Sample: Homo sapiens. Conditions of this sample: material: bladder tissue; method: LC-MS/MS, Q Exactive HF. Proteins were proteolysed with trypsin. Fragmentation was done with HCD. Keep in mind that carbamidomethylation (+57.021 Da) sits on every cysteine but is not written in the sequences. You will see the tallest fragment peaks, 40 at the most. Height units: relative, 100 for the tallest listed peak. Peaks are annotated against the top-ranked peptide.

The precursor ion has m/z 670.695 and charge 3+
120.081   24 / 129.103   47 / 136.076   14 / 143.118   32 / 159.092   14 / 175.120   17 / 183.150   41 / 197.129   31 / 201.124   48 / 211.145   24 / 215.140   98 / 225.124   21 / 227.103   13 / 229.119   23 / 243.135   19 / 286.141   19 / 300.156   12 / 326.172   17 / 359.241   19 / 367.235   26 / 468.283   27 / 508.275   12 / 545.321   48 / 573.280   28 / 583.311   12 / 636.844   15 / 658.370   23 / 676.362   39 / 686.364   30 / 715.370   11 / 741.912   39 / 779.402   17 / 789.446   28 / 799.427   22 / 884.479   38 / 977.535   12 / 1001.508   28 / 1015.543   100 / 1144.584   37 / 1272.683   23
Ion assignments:
  175.120 y1
  359.241 y3
  545.321 y4
  676.362 y5
  789.446 y6
  1015.543 y8
  508.275 y8^2
  1144.584 y9
  1272.683 y10
  636.844 y10^2
  741.912 y12^2
  799.427 y13^2
  884.479 y15^2
  243.135 b2
  300.156 b3
  225.124 b2-H2O
  977.535 b9-H2O
  215.140 a2
  183.150 int PI-CO
  201.124 int ID-CO
  211.145 int PI
  227.103 int EP
  229.119 int ID
  286.141 int GID
  326.172 int IDP
  468.283 int PIKE
  159.092 W immonium
Possible peptides:
- EIGIDPIKEPELMWLAR (prob. 0.99)
Modified residues: none
Calculated mass: 2009.0656 Da
Backbone bonds with an ion: 12 of 16